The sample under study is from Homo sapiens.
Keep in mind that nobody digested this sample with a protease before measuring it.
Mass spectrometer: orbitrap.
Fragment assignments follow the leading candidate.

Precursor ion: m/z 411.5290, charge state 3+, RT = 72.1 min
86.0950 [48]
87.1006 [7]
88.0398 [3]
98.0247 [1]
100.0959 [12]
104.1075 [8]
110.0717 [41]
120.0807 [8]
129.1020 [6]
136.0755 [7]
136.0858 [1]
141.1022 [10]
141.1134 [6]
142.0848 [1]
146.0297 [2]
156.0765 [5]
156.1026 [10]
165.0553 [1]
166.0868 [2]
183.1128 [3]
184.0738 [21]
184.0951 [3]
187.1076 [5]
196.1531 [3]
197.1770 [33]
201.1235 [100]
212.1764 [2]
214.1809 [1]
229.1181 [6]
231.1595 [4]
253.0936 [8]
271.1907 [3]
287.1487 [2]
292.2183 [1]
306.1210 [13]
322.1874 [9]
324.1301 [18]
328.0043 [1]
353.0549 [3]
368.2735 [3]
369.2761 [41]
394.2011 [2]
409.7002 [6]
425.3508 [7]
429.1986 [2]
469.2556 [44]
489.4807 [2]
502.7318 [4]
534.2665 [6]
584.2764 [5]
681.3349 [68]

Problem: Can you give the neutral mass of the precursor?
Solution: A neutral mass of 1231.565 Da follows from (m/z − 1.00728) × 3.

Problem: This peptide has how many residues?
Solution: 10 residues in total.

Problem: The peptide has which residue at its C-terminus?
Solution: F (phenylalanine).

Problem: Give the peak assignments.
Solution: 166.09 y(1)+ +F, 322.19 y(2)+ +R, 469.26 y(3)+ +F, 584.28 y(4)+ +D, 681.33 y(5)+ +P, 409.70 y(6)++ +H, 502.73 y(8)++ +AD, 229.12 b(2)+ +DI, 88.04 a(1)+, 201.12 a(2)+, 253.09 internal DH, 324.13 internal ADH, 86.10 imm L/I, 110.07 imm H, 120.08 imm F

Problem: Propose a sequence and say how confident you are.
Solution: DIADHPDFRF
Match confidence: 99%
Next best: none in contention

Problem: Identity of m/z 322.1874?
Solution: The signal at m/z 322.1874 corresponds to y(2)+, namely the last 2 residues (RF), charge 1+.

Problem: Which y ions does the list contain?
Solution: y1, y2, y3, y4, y5, y6 and y8.

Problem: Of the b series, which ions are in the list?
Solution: b2.

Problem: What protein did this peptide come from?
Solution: (E3-independent) E2 ubiquitin-conjugating enzyme (UBE2O, Q9C0C9), residues 644 to 653.